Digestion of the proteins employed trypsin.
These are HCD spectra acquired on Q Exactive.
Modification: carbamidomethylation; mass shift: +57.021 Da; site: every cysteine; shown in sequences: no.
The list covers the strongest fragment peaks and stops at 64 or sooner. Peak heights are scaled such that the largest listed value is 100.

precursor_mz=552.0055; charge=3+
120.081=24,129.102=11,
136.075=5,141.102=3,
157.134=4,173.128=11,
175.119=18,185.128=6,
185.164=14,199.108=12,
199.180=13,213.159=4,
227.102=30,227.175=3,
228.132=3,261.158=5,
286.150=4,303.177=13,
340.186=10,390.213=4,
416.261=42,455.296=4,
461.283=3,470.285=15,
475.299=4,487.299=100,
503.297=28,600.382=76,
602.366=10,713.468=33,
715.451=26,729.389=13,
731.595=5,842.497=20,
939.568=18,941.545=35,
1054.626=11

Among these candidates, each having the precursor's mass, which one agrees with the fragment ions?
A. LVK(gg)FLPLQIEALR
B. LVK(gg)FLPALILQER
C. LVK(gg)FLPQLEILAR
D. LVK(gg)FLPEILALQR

D

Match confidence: very strong
Fragment matches: 120.081 -> immonium F; 157.134 -> LA-28 internal; 175.119 -> y1; 185.128 -> LA internal; 185.164 -> a2; 199.108 -> PE-28 internal; 199.180 -> IL-28 internal; 213.159 -> b2; 227.102 -> PE internal; 227.175 -> IL internal; 261.158 -> FL internal; 286.150 -> y2-17; 303.177 -> y2; 340.186 -> LPE internal; 390.213 -> K(gg)F internal; 416.261 -> y3; 455.296 -> b3; 461.283 -> y8-18(2+); 470.285 -> y8(2+); 487.299 -> y4; 503.297 -> K(gg)FL internal; 600.382 -> y5; 602.366 -> b4; 713.468 -> y6; 715.451 -> b5; 842.497 -> y7; 939.568 -> y8; 941.545 -> b7; 1054.626 -> b8